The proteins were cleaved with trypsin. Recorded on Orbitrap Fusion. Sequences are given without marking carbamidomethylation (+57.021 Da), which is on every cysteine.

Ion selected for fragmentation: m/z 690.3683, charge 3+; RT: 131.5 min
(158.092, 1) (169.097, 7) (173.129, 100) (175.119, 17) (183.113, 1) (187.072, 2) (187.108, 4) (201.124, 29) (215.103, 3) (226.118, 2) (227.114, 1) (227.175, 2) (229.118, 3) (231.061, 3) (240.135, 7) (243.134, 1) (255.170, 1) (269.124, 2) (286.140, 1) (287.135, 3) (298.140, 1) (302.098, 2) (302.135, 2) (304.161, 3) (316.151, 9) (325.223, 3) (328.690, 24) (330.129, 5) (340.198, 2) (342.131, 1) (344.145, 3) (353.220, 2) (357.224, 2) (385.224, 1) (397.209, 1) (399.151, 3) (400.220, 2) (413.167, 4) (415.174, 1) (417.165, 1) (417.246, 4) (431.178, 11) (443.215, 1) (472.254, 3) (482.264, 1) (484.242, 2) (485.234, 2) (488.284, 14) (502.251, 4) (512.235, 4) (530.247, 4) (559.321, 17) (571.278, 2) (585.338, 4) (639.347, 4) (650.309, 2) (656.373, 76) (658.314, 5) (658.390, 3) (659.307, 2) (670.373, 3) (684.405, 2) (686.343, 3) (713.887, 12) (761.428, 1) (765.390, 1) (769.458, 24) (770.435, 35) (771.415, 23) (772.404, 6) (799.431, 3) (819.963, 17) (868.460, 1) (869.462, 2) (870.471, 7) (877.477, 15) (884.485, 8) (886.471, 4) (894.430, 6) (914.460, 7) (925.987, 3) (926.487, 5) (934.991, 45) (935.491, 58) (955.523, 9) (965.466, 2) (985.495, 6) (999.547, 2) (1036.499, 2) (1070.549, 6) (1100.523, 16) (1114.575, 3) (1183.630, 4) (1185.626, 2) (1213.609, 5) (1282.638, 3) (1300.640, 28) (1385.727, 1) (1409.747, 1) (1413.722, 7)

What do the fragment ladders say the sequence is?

Precursor m/z 690.3683 at 3+ works out to 2068.083 Da neutral mass.

y-ion series, C-terminus onward, starting at 19.018 (water plus a proton):
y1 175.119: +156.101 = R
y2 304.161: +129.042 = E
y3 417.246: +113.085 = L/I
y4 488.284: +71.038 = A
y5 559.321: +71.037 = A
y6 656.373: +97.052 = P
y7 769.458: +113.085 = L/I
y8 884.485: +115.027 = D
y9 955.523: +71.038 = A
y10 1070.549: +115.026 = D
y11 1183.630: +113.081 = L/I
Last y -> MH+ (whole peptide): 885.46 = an open gap

b-ion ladder, read starting at the N-terminus, from a single proton (1.007):
b2 201.124: +200.117 = a gap that may be L/I + S, or T + V (this step gives no order)
b3 316.151: +115.027 = D
b4 431.178: +115.027 = D
b5 530.247: +99.069 = V
b 886.471: +356.224 = an open gap
b 999.547: +113.076 = L/I
b 1114.575: +115.028 = D
b 1300.640: +186.065 = a gap that may be W, or A + D, or E + G (this step gives no order)
b 1413.722: +113.082 = L/I

Together the steps give {200.117}DDV{356.224}LDADLPAALER, with each open stretch written as its mass. L = Leu or Ile.

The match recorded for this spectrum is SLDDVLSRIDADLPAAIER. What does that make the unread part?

200.117 = SL (calculated 200.116)
356.224 = LSR (calculated 356.217)
Total: 2068.080 Da calculated, 2068.083 Da from the precursor.

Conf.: 99%
Fragment matches: 158.09 -> y1-NH3+; 169.10 -> internal PA; 173.13 -> a2+; 175.12 -> y1+; 183.11 -> b2-H2O+; 187.07 -> internal DA; 187.11 -> internal DV-CO; 201.12 -> b2+; 215.10 -> internal DV; 229.12 -> internal LD; 231.06 -> internal DD; 240.14 -> internal PAA; 243.13 -> internal IE; 287.14 -> y2-NH3+; 298.14 -> b3-H2O+; 302.10 -> internal DAD; 304.16 -> y2+; 316.15 -> b3+; 328.69 -> y6++; 330.13 -> internal DDV; 344.15 -> internal LDD; 353.22 -> internal LPAA; 357.22 -> internal LSR; 397.21 -> internal ADLP; 400.22 -> y3-NH3+; 413.17 -> b4-H2O+; 417.25 -> y3+; 431.18 -> b4+; 443.22 -> internal LDDV; 472.25 -> internal SRID; 482.26 -> internal PAAIE; 488.28 -> y4+; 502.25 -> a5+; 512.24 -> b5-H2O+; 530.25 -> b5+; 559.32 -> y5+; 639.35 -> y6-NH3+; 656.37 -> y6+; 670.37 -> y12++; 713.89 -> y13++; 761.43 -> y14-H2O++; 769.46 -> y7+; 770.44 -> y14++; 819.96 -> y15++; 868.46 -> b8-H2O+; 877.48 -> y16++; 884.49 -> y8+; 886.47 -> b8+; 925.99 -> y17-H2O++; 926.49 -> y17-H2O++ isotope; 934.99 -> y17++; 935.49 -> y17++ isotope; 955.52 -> y9+; 999.55 -> b9+; 1070.55 -> y10+; 1114.58 -> b10+; 1183.63 -> y11+; 1282.64 -> b12-H2O+; 1300.64 -> b12+; 1385.73 -> a13+; 1409.75 -> y13-NH3+; 1413.72 -> b13+